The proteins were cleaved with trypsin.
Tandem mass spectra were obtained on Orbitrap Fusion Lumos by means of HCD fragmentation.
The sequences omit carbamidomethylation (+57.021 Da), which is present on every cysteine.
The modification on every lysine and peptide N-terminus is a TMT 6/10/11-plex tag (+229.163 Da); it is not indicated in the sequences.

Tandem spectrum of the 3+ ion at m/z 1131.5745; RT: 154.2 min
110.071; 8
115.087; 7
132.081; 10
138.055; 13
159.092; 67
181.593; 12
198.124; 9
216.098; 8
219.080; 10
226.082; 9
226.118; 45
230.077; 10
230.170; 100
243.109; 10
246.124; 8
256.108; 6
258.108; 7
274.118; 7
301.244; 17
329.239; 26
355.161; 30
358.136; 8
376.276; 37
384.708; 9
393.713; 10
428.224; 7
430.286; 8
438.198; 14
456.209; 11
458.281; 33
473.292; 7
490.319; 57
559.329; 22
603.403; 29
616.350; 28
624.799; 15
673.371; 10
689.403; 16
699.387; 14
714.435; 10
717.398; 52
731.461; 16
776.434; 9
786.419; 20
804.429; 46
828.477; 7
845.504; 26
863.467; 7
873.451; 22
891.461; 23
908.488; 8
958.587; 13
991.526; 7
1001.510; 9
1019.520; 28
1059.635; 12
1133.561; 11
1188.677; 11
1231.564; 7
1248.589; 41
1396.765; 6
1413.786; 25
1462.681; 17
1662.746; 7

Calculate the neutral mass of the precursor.
That works out to 3391.702 Da: (m/z − 1.00728) × 3.

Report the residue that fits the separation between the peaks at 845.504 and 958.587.
Peak-to-peak difference 113.083; matches leucine or isoleucine (L/I), residue mass 113.084.

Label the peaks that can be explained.
159.092 = immonium W, 198.124 = PQ-CO internal, 216.098 = SQ internal, 219.080 = MS internal, 226.118 = PQ internal, 230.077 = ND internal, 230.170 = intact tag, 243.109 = QN internal, 246.124 = SW-CO internal, 256.108 = SW-H2O internal, 258.108 = QE internal, 274.118 = SW internal, 301.244 = a1, 329.239 = b1, 355.161 = PQE internal, 358.136 = QND internal, 376.276 = y1, 430.286 = a2, 456.209 = PQET internal, 458.281 = b2, 473.292 = y2-NH3, 490.319 = y2, 559.329 = b3, 603.403 = y3, 616.350 = b4, 689.403 = a5, 699.387 = b5-H2O, 714.435 = y4-NH3, 717.398 = b5, 731.461 = y4, 776.434 = a6, 786.419 = b6-H2O, 804.429 = b6, 828.477 = y5-NH3, 845.504 = y5, 863.467 = a7, 873.451 = b7-H2O, 891.461 = b7, 958.587 = y6, 991.526 = a8, 1001.510 = b8-H2O, 1019.520 = b8, 1059.635 = y7, 1133.561 = b9, 1188.677 = y8, 1231.564 = b10-NH3, 1248.589 = b10, 1396.765 = y10-NH3, 1413.786 = y10, 1462.681 = b12, 1662.746 = b14-H2O

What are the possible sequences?
1. VETGTSSQNDVDMSWIPQETLNQINK [0.99]

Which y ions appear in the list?
y1, y2, y3, y4, y5, y6, y7, y8 and y10.